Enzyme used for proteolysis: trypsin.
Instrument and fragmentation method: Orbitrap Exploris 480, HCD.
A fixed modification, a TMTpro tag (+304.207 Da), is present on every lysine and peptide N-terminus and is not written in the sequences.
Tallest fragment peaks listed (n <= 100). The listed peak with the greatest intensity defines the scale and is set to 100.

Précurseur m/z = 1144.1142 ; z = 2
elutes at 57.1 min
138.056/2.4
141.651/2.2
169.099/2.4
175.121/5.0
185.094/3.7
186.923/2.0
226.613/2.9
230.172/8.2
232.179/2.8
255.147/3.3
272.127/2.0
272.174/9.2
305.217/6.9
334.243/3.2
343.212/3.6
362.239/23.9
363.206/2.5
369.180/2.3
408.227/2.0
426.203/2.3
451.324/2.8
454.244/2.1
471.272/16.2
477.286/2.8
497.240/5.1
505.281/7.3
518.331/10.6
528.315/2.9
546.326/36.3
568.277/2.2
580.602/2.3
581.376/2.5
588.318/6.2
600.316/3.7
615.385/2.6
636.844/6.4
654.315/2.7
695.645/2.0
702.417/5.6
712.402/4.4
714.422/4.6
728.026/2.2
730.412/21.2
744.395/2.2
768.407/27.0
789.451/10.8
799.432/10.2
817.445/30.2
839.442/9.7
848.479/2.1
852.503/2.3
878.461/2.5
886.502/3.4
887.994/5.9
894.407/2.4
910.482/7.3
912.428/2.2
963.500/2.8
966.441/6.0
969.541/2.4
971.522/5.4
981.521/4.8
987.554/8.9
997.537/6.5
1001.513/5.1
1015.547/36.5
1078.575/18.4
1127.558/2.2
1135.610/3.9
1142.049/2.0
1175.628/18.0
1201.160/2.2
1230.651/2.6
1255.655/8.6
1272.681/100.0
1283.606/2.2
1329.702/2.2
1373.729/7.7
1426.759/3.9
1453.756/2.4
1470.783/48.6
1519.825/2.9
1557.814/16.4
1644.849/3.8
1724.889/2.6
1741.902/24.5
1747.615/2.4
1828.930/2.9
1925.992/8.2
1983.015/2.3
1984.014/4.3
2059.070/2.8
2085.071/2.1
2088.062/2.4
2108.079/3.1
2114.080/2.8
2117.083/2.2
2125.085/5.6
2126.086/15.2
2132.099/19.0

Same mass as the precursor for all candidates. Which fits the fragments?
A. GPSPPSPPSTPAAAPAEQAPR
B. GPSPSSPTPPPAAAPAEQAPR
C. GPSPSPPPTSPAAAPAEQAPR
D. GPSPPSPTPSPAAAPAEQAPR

B - GPSPSSPTPPPAAAPAEQAPR. b and y ions with a match: 18 for A, 28 for B, 20 for C and 18 for D.

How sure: 99%
Assigned peaks: 169.099 -> int(PA) | 175.121 -> y1 | 185.094 -> int(PS) | 255.147 -> y2-NH3 | 272.127 -> int(SPS) | 272.174 -> y2 | 305.217 -> whole tag | 334.243 -> a1 | 343.212 -> y3 | 362.239 -> b1 | 363.206 -> int(PPPA) | 369.180 -> int(PSPS) | 408.227 -> int(PPAAA) | 426.203 -> int(PAEQ) | 454.244 -> y4-NH3 | 471.272 -> y4 | 497.240 -> int(PAEQA) | 505.281 -> int(PPPAAA) | 518.331 -> a3 | 528.315 -> b3-H2O | 546.326 -> b3 | 588.318 -> y12²⁺ | 600.316 -> y5 | 636.844 -> y13²⁺ | 702.417 -> a5 | 712.402 -> b5-H2O | 730.412 -> b5 | 768.407 -> y7 | 789.451 -> a6 | 799.432 -> b6-H2O | 817.445 -> b6 | 839.442 -> y8 | 910.482 -> y9 | 963.500 -> y20²⁺ | 981.521 -> y10 | 987.554 -> a8 | 997.537 -> b8-H2O | 1015.547 -> b8 | 1078.575 -> y11 | 1135.610 -> p-NH3²⁺ | 1175.628 -> y12 | 1255.655 -> y13-NH3 | 1272.681 -> y13 | 1373.729 -> y14 | 1453.756 -> y15-NH3 | 1470.783 -> y15 | 1519.825 -> b14 | 1557.814 -> y16 | 1644.849 -> y17 | 1724.889 -> y18-NH3 | 1741.902 -> y18 | 1828.930 -> y19 | 1925.992 -> y20